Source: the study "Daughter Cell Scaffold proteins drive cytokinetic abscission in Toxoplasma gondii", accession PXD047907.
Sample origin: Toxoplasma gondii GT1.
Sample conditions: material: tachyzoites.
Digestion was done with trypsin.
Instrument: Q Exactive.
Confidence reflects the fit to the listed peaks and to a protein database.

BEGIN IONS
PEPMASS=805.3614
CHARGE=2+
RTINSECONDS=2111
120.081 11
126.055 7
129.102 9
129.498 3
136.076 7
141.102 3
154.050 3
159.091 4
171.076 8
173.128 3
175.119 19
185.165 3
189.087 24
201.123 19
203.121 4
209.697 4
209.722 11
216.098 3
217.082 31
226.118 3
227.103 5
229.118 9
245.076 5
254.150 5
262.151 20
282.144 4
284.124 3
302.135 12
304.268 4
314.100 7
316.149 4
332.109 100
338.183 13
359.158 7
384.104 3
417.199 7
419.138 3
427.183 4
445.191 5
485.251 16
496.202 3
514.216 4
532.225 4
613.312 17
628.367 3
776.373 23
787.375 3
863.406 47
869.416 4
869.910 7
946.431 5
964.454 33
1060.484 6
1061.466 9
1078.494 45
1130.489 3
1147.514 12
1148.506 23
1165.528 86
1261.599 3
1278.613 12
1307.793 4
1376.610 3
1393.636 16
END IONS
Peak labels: immonium F (120.08) | immonium Y (136.08) | internal LS-CO (173.13) | y1+ (175.12) | a2+ (189.09) | internal LS (201.12) | internal NT (216.10) | b2+ (217.08) | internal DL (229.12) | internal ED (245.08) | b3-H2O+ (314.10) | internal DLS (316.15) | b3+ (332.11) | y2+ (338.18) | a4+ (417.20) | b4-H2O+ (427.18) | b4+ (445.19) | y3+ (485.25) | b5-H2O+ (514.22) | b5+ (532.23) | y4+ (613.31) | y5+ (776.37) | y6+ (863.41) | y7+ (964.45) | y8-H2O+ (1060.48) | y8-NH3+ (1061.47) | y8+ (1078.49) | y9-H2O+ (1147.51) | y9-NH3+ (1148.51) | y9+ (1165.53) | y10+ (1278.61) | y11-NH3+ (1376.61) | y11+ (1393.64)
First choice: SEDLSNTSYQFYR (near certain, 99%)
Formula: C70H100N18O26
Monoisotopic mass: 1608.7056 Da
Intensity explained: 79%
Bond coverage: 11 of 12
From protein: SNARE protein (TGGT1_215420, S7UQR6)
Location: 206-218
Neutral mass: 1608.708 Da
Order taken from the database: S1-E2